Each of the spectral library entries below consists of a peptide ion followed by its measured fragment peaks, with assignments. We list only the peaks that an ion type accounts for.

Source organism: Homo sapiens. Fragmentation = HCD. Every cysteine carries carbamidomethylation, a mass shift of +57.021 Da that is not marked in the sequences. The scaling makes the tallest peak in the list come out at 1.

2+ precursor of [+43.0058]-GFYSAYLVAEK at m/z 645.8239
120.0806   0.679 immonium F
129.1022   0.083 y1-H2O
130.0861   0.063 y1-NH3
136.0757   1.000 immonium Y
147.1129   0.167 y1
223.1073   0.067 int YS-CO
233.0920   0.065 int YS-H2O
235.1075   0.087 int AY
248.1028   0.424 b2
249.1597   0.064 int YL-CO
251.1018   0.067 int YS
258.1446   0.137 y2-H2O
276.1553   0.100 y2
277.1545   0.109 int YL
304.1289   0.092 int YSA-H2O
322.1395   0.324 int YSA
347.1924   0.478 y3
348.1914   0.106 int AYL
376.2224   0.060 int YLV
383.1722   0.059 a3
411.1660   0.119 b3
435.2231   0.234 int SAYL
446.2603   0.278 y4
480.1878   0.197 b4-H2O
551.2244   0.125 b5-H2O
559.3440   0.168 y5
722.4078   0.198 y6
793.4456   0.196 y7
880.4767   0.374 y8
1043.5413   0.129 y9
Certainty: high, 99%

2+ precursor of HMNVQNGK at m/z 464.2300
110.0715   1.000 immonium H
129.1023   0.262 y1-H2O
130.0863   0.115 y1-NH3
147.1127   0.117 y1
186.1236   0.090 y2-H2O
204.1343   0.260 y2
241.1116   0.118 a2
246.0904   0.089 int MN
269.1062   0.471 b2
301.1516   0.107 y3-NH3
318.1768   0.248 y3
342.1756   0.051 int NVQ
345.1579   0.059 int MNV
365.1392   0.225 b3-H2O
383.1500   0.166 b3
428.2251   0.058 y4-H2O
429.2083   0.159 y4-NH3
446.2362   0.100 y4
454.2242   0.103 a4
455.7146   0.130 precursor-NH3++
482.2179   0.237 b4
545.3044   0.082 y5
610.2769   0.163 b5
642.3189   0.100 y6-NH3
659.3466   0.331 y6
773.3622   0.103 y7-NH3
781.3386   0.048 b7
790.3860   0.392 y7
Certainty: fairly high, 90%